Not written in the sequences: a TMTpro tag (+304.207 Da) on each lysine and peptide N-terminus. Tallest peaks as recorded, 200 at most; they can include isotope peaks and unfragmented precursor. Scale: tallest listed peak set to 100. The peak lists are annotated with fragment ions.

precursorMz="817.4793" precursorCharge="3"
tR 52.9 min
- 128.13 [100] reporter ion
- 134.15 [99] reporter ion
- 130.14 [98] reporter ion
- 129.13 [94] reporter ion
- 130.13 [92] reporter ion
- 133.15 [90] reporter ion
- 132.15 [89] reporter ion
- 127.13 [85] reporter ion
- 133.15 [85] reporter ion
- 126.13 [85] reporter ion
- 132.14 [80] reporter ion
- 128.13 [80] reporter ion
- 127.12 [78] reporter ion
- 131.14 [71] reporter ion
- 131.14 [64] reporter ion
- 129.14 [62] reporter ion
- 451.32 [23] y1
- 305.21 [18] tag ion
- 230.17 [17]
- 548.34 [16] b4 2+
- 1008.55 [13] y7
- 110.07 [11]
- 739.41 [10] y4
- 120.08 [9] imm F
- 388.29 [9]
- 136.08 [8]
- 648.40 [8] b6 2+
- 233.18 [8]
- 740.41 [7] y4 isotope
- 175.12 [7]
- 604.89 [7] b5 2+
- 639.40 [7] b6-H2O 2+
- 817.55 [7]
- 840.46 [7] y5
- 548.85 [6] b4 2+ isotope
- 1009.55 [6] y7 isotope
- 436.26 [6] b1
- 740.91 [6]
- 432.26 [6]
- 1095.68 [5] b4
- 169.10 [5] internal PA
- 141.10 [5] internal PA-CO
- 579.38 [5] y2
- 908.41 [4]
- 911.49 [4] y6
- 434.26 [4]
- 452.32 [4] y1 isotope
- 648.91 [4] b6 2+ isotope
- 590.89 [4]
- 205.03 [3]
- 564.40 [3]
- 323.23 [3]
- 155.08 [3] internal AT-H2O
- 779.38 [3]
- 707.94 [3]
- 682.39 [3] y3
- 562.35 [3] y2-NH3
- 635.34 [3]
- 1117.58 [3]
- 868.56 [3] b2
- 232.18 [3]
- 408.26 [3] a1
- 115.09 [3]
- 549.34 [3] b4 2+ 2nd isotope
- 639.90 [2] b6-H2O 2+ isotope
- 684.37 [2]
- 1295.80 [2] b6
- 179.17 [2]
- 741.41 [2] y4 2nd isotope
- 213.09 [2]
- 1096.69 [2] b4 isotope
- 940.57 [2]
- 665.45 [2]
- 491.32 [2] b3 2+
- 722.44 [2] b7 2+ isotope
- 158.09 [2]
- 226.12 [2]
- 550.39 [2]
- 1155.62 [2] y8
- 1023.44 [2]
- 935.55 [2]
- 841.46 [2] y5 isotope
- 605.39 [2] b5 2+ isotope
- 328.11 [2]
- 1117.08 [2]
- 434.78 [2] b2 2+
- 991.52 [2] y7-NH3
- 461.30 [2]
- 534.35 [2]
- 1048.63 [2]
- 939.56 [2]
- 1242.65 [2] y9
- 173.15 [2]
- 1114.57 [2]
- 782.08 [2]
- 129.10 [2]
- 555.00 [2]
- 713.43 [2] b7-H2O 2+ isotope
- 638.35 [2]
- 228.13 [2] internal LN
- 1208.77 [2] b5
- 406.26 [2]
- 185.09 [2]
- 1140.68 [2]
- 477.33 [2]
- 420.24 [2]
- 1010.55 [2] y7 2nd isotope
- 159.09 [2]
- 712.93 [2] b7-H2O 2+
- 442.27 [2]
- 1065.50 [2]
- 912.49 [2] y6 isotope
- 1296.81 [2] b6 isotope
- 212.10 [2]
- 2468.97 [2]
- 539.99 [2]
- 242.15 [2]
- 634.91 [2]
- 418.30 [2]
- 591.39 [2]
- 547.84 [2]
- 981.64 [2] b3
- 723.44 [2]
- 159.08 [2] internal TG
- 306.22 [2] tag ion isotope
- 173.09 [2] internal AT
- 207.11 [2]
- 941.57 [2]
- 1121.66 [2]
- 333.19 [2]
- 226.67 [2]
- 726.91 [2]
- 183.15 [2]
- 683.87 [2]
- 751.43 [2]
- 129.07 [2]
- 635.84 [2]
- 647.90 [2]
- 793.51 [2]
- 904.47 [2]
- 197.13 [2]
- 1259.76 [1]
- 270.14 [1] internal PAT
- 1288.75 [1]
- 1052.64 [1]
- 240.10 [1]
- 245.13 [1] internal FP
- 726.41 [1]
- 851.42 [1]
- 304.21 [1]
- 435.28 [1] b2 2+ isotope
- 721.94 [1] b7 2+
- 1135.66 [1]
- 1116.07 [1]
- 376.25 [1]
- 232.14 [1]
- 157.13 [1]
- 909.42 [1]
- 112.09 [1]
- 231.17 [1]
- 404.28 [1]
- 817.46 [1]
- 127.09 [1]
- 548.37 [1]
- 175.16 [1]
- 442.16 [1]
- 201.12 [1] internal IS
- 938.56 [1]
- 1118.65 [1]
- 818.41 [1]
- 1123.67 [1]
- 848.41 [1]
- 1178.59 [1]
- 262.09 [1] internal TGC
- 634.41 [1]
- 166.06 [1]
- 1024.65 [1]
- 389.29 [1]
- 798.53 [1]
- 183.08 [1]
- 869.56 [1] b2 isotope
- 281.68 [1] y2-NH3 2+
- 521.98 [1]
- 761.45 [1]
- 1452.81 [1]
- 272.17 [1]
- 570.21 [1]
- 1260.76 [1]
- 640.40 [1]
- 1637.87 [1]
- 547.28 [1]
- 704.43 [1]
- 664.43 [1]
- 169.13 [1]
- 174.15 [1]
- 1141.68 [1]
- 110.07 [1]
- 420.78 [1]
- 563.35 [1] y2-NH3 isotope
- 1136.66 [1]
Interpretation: MKLNISFPATGCQK
Estimated confidence: 99%
Lower-ranked matches: none close
Modifications: only the fixed ones
Chemical formula: C91[13C]21H187N21[15N]6O28S2
Precursor mass error: +6.3 ppm
Explained intensity: 85%
Cleavages seen: 13 of 13
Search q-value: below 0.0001
From protein: Small ribosomal subunit protein eS6 (RPS6, P62753)
Protein's organism: Homo sapiens
Precursor neutral mass: 2449.416 Da
Residues whose order the peaks leave open: none

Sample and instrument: organism=Homo sapiens. The sample: strain: LNCaP; material: nuclear lysate. The enzyme used for digestion was trypsin. MS/MS on Orbitrap Exploris 480, fragmentation by HCD.